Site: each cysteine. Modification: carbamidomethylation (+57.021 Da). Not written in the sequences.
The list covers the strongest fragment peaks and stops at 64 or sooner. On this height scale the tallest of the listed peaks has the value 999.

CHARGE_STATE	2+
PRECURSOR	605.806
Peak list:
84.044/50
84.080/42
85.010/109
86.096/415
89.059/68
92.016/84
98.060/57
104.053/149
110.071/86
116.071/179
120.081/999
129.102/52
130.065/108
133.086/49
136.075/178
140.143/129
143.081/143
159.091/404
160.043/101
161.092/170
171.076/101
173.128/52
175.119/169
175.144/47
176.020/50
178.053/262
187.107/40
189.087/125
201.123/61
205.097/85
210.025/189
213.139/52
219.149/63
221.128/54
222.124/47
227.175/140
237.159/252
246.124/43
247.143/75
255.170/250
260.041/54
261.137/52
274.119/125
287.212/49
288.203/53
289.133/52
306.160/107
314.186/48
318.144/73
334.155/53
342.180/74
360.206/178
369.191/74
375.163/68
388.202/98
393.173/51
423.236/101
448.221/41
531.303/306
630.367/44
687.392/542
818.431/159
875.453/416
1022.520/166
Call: STFGMGVGWIR
Confidence: almost certain
Share of listed intensity explained: 52%
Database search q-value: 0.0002
From protein: Immunoglobulin heavy variable 8-8 (Ighv8-8, A0A0A6YXQ0)
Location: 49-59
Observed mass: 1209.597 Da
Specificity: one end was not made by the enzyme
Order taken from the database: S1-T2, G8-W9
Ion assignments: 86.096 L/I immonium, 104.053 M immonium, 120.081 F immonium, 159.091 W immonium, 161.092 a2, 171.076 b2-H2O, 175.119 y1, 189.087 b2, 205.097 internal FG, 288.203 y2, 318.144 b3-H2O, 375.163 b4-H2O, 393.173 b4, 531.303 y4, 630.367 y5, 687.392 y6, 818.431 y7, 875.453 y8, 1022.520 y9

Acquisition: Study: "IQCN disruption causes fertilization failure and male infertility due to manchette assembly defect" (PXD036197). Species of origin: Mus musculus. The sample: strain: C57BL/6J; material: testis; time: 8 weeks of age; extract: calmodulin immunoprecipitation eluate. Digestion: trypsin. Spectra were acquired on Q Exactive HF. Multiply charged fragments may be listed at their singly charged m/z, since the data were charge-deconvoluted.